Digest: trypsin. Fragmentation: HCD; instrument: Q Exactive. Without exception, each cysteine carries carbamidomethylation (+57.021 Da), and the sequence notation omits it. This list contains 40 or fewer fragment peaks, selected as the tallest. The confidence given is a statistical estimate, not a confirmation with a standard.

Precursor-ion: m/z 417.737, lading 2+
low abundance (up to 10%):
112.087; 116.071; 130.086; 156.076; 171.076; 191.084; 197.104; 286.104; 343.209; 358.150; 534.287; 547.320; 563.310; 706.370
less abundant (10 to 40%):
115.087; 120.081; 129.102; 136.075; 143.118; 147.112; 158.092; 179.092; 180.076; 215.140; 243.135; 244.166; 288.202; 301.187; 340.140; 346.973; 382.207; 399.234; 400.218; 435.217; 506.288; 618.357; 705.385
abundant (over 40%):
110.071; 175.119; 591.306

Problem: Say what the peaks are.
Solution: b5+ 591.306, y1-H2O+ 129.102, a4+ 506.288, y2+ 244.166, y1+ 147.112, y3+ 301.187, b3+ 435.217, Imm-F 120.081, y1-NH3+ 130.086, a5+ 563.310, b4+ 534.287, Imm-R-NH3 112.087

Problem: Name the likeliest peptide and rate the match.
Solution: RFMVGPK
Estimated probability: 0.99

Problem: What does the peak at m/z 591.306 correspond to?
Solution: The peak at m/z 591.306 comes from b5+, that is, the first 5 residues (RFMVG), charge 1+.

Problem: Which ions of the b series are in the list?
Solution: b3, b4 and b5.